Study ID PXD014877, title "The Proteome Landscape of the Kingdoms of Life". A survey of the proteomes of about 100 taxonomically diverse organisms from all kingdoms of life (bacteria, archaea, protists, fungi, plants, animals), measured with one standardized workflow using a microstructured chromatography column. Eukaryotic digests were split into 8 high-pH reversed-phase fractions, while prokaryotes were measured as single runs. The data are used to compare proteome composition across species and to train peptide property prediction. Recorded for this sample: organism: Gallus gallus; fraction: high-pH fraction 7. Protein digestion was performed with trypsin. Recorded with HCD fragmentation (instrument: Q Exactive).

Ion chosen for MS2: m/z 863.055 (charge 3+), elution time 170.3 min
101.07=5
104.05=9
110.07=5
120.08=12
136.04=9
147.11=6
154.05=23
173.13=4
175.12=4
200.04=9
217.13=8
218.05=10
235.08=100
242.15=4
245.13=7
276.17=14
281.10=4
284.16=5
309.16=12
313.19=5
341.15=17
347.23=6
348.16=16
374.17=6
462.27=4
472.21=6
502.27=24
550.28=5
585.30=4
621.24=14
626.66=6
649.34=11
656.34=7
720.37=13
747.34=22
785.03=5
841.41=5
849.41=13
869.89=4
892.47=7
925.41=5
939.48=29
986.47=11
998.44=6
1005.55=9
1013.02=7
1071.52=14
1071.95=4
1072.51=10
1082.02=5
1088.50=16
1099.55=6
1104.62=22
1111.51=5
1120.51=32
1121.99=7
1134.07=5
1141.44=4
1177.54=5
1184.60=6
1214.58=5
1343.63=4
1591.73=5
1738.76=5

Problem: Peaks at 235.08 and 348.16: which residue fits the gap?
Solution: Difference 113.08, in line with leucine or isoleucine (L/I) (residue mass 113.08).

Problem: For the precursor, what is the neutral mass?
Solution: 2586.143 Da = 3 × (m/z − 1.00728).

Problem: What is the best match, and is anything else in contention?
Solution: SM(ox)IPFEQM(ox)TFEDLHEAFPETR (prob. 99%)

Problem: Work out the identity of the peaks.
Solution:
175.12: y1
276.17: y2
502.27: y4
649.34: y5
720.37: y6
849.41: y7
986.47: y8
1099.55: y9
550.28: y9++
1214.58: y10
1343.63: y11
1591.73: y13
998.44: y16++
1120.51: y18++
747.34: y18+++
785.03: y19+++
235.08: b2
348.16: b3
1738.76: b14
869.89: b14++
1088.50: y18-CH4SO++
1111.51: y18-H2O++
284.16: b3-CH4SO
925.41: b15-H2O++
217.13: int. PF-CO
245.13: int. PF
374.17: int. PFE
101.07: Q immonium
104.05: M immonium
110.07: H immonium
120.08: F immonium